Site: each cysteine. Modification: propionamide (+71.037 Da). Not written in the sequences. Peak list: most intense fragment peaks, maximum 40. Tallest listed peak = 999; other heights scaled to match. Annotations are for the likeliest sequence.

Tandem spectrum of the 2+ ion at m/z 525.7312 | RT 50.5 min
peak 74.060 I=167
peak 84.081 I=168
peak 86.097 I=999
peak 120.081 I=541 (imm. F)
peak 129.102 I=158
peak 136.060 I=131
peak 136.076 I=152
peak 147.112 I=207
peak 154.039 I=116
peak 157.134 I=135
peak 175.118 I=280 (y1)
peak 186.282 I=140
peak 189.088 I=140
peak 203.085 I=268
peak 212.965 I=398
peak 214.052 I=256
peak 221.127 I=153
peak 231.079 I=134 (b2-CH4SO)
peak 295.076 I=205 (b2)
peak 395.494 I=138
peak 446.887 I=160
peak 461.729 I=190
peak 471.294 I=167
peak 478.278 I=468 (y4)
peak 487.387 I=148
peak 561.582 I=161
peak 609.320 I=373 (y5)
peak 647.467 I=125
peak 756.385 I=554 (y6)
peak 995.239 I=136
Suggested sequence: M(+15.99)M(+15.99)FMGFVR, 0.99
Mods: oxidation on M1 and oxidation on M2
Formula: C46H71N11O11S3
Error: -1.7 ppm
Cleavages seen: 4 of 7
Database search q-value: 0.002
Residues whose order the peaks leave open: G5-V7

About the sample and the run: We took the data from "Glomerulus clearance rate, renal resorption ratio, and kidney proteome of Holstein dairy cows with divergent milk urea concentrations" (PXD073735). Organism of origin: Bos taurus. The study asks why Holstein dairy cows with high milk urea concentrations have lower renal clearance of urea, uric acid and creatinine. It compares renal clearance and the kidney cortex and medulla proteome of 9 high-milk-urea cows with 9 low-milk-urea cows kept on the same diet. Sample conditions: strain: German Holstein; material: kidney cortex and medulla; medium: total mixed ration, 15% crude protein. Proteins were proteolysed with trypsin. The mass spectrometer used for acquisition was Q Exactive HF.